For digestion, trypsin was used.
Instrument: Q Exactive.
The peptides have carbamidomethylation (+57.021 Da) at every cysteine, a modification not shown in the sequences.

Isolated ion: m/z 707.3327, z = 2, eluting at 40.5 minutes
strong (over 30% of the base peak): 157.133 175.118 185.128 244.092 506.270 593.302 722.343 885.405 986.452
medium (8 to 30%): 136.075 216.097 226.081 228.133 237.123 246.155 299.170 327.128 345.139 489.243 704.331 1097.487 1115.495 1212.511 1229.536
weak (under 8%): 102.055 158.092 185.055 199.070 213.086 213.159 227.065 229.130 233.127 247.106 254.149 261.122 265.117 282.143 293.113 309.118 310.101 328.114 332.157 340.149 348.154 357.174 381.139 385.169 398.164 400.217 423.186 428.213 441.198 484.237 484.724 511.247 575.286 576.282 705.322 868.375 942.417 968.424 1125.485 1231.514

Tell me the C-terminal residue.
It is arginine (R).

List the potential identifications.
1. ALNETYESPYAR | firm, 99%

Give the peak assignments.
157.133 a2+; 593.302 y5+; 885.405 y7+; 986.452 y8+; 722.343 y6+; 185.128 b2+; 244.092 internal NE; 506.270 y4+; 175.118 y1+; 226.081 internal NE-H2O; 1229.536 y10+; 299.170 b3+; 327.128 internal NET-H2O; 1115.495 y9+; 216.097 internal NE-CO; 489.243 y4-NH3+; 136.075 imm(Y); 345.139 internal NET; 228.133 internal LN; 704.331 y6-H2O+; 246.155 y2+; 1097.487 y9-H2O+; 237.123 internal TY-CO; 1212.511 y10-NH3+; 102.055 imm(E); 261.122 internal PY; 428.213 b4+; 357.174 internal LNE; 293.113 internal YE; 332.157 internal PYA; 265.117 internal TY; 158.092 y1-NH3+; 233.127 internal PY-CO; 400.217 a4+; 484.724 y8-H2O++; 575.286 y5-H2O+; 511.247 b5-H2O+; 705.322 y6-NH3+; 282.143 b3-NH3+; 348.154 internal SPY; 868.375 y7-NH3+; 229.130 y2-NH3+; 247.106 internal TY-H2O